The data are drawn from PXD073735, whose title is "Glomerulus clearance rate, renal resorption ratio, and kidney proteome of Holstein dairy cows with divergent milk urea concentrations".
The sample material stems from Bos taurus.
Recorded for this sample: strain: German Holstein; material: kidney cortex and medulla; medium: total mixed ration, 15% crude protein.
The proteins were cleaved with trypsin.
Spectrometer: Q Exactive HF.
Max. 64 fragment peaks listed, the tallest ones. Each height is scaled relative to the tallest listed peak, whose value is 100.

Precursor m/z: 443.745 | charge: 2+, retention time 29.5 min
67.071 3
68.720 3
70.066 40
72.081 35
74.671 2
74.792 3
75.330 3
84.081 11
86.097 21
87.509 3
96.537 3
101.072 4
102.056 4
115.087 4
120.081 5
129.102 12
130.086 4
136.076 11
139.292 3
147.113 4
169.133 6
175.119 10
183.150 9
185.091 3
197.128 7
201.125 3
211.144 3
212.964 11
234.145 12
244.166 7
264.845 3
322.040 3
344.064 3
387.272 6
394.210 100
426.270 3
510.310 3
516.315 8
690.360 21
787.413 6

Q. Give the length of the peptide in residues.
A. Its length is 7 residues.

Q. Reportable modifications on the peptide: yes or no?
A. Yes. Modification(s): propionamide on C3.

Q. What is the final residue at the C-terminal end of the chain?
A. Arginine, R.

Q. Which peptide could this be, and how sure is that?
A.
1) VPC[Propionamide]ELVR | 95%

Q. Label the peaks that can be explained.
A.
y6^2+	394.210
P immonium	70.066
V immonium	72.081
y5	690.360
L/I immonium	86.097
y1	175.119
y4	516.315
b2	197.128
a2	169.133
y3	387.272
y6	787.413
E immonium	102.056

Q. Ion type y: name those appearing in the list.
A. y1, y3, y4, y5 and y6.

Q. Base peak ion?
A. Peak m/z 394.210 -> y6^2+: the last 6 residues (PCELVR), charge 2+.

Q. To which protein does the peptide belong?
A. Insulin-like growth factor-binding protein 2 (IGFBP2, P13384), residues 66 to 72.